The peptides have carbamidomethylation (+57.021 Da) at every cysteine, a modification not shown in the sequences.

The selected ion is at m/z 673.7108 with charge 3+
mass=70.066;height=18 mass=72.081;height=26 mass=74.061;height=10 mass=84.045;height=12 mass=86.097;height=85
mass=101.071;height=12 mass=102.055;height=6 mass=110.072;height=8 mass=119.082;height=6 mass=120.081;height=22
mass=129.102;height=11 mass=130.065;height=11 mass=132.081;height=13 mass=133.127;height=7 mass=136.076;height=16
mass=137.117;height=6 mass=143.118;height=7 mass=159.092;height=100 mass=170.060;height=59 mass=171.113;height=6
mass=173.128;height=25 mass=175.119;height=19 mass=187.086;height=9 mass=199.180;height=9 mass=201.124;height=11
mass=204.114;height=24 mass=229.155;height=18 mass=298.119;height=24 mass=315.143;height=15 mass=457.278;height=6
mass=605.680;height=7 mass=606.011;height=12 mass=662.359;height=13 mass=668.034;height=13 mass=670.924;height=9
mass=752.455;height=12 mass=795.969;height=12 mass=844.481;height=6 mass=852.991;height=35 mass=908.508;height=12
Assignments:
175.119 → y1+ +R
457.278 → y7++
670.924 → y11++
752.455 → y12++ +Y
795.969 → y13++ +S
852.991 → y14++ +N
315.143 → b2+ +WQ
844.481 → y14-NH3++
908.508 → y15-NH3++
298.119 → b2-NH3+
668.034 → prec-NH3+++
173.128 → int. SI-CO
201.124 → int. SI
72.081 → Imm-V
84.045 → Imm-E-H2O
86.097 → Imm-L/I
101.071 → Imm-Q
102.055 → Imm-E
136.076 → Imm-Y
159.092 → Imm-W
Peptide call: WQNSYSIKVVLQELRR - 90%
Mods: none
Chemical formula: C91H147N27O25
Precursor error: +2.2 ppm
Neutral mass: 2018.111 Da
Residues the ladder does not order: W1-Q2, S6-V9, V10-R15

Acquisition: The sample analysed here came from Homo sapiens. Recorded for this sample: strain: U2OS; material: cells; extract: cytosolic fraction; method: SILAC labelling, Q Exactive. Protein cleavage by trypsin. The spectra were recorded with HCD fragmentation.